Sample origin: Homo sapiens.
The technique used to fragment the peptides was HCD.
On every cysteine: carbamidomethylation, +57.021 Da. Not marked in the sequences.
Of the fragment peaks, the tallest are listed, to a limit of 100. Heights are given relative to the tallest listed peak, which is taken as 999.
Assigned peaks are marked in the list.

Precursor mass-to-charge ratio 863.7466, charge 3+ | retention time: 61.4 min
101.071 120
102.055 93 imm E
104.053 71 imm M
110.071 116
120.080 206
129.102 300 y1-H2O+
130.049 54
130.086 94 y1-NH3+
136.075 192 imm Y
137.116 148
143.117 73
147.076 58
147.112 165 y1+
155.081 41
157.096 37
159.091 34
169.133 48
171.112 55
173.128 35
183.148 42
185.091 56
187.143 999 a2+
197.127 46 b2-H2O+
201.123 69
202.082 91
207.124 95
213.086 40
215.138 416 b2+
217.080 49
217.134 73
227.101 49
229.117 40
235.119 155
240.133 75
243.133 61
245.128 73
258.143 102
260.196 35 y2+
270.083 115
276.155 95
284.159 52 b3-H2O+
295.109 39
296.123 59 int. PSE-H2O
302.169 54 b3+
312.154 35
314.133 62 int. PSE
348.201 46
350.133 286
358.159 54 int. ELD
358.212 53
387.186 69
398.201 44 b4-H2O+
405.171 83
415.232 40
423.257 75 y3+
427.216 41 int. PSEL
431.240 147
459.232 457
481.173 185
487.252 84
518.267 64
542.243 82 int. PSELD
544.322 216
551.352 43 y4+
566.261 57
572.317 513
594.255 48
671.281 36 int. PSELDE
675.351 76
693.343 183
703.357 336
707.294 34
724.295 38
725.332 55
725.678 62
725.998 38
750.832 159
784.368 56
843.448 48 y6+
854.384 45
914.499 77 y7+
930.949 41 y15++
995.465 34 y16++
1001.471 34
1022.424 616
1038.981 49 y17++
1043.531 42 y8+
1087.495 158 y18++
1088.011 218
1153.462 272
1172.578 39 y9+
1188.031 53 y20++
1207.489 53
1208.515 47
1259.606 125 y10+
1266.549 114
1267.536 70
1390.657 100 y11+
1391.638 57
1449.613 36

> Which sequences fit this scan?
  TLSNPSELDELMSEEAYEKYIK, probability 99%

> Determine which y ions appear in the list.
y1, y2, y3, y4, y6, y7, y8, y9, y10, y11, y15, y16, y17, y18 and y20.

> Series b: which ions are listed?
b2 and b3.

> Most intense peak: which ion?
mz=187.143; ion=a2+; description=the first 2 residues (TL), charge 1+, minus CO